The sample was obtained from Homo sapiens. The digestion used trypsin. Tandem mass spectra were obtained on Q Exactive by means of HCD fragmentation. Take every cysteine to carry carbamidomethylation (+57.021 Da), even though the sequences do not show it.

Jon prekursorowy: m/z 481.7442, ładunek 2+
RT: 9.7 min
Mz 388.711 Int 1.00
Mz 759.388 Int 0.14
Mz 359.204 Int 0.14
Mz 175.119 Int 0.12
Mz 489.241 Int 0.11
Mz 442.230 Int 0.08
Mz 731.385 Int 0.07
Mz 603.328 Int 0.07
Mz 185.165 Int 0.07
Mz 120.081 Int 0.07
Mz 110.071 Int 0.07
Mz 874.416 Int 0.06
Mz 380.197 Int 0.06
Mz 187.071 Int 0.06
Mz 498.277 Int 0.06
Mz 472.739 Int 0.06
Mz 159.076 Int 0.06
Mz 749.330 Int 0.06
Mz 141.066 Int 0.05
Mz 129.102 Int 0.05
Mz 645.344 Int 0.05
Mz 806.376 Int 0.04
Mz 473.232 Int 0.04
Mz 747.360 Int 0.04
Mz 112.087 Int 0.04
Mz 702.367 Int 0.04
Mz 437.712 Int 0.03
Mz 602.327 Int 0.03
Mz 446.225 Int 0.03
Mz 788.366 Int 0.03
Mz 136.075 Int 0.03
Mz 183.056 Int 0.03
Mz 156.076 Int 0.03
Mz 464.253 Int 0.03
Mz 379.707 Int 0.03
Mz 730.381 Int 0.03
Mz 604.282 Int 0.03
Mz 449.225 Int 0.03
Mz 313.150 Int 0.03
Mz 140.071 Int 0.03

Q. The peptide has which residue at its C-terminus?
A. It is arginine (R).

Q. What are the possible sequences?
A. ADGGFRPSR (very high)

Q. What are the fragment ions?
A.
388.711 → y7++
759.388 → y7-NH3
359.204 → y3
175.119 → y1
120.081 → F immonium
874.416 → y8-NH3
380.197 → y7-NH3++
187.071 → b2
498.277 → y4-NH3
472.739 → prec-H2O++
159.076 → a2
645.344 → y5-NH3
473.232 → prec-NH3++
112.087 → R-NH3 immonium
702.367 → y6-NH3
437.712 → y8-NH3++
446.225 → y8++
788.366 → b8
379.707 → y7-H2O++
604.282 → b6

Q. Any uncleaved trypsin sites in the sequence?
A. No, none.

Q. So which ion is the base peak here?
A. For m/z 388.711, the assignment is y7++: the last 7 residues (GGFRPSR), charge 2+.

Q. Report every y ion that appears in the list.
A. y1, y3, y7 and y8.

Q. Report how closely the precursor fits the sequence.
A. Theory gives m/z 481.7438; the error is then +0.9 ppm.